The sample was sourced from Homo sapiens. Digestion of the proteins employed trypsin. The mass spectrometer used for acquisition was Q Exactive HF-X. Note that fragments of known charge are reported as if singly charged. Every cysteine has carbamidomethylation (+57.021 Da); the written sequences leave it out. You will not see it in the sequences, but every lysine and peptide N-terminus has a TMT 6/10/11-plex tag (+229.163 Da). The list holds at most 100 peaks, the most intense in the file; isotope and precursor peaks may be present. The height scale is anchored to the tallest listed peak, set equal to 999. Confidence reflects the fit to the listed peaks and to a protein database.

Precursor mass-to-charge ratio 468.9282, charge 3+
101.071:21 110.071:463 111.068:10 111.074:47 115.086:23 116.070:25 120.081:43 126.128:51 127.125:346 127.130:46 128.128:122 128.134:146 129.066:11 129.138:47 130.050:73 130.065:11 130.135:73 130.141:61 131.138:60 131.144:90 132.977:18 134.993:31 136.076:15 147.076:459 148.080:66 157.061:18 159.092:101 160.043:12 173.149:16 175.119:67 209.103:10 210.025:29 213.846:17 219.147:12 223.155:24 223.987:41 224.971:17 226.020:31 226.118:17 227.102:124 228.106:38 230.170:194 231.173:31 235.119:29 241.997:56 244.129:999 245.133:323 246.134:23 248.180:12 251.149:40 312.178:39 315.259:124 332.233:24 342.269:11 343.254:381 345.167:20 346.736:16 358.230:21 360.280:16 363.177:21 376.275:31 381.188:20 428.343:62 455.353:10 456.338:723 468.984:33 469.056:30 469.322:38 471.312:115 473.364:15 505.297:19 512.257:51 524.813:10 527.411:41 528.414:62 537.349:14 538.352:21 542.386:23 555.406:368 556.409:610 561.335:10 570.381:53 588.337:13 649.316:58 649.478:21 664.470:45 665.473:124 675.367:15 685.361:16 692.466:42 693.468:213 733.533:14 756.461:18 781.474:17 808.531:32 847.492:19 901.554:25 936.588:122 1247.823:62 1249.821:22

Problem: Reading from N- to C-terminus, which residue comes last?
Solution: R = arginine.

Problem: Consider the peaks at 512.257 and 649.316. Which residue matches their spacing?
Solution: A residue mass of 137.059, that of histidine (H), matches the observed gap of 137.059.

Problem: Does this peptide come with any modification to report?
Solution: Modifications to report: none.

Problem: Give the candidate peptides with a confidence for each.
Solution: IQVWHAEHR
Reliability: high

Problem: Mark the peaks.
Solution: 101.071 (imm Q), 110.071 (imm H), 111.074 (imm H isotope), 126.128 (tag reporter), 127.125 (tag reporter), 127.130 (tag reporter), 128.128 (tag reporter), 128.134 (tag reporter), 129.138 (tag reporter), 130.135 (tag reporter), 130.141 (tag reporter), 131.138 (tag reporter), 131.144 (tag reporter), 159.092 (imm W), 175.119 (y1+), 230.170 (intact tag), 231.173 (intact tag isotope), 312.178 (y2+), 315.259 (a1+), 343.254 (b1+), 471.312 (b2+), 512.257 (y4+), 542.386 (a3+), 570.381 (b3+), 649.316 (y5+), 756.461 (b4+)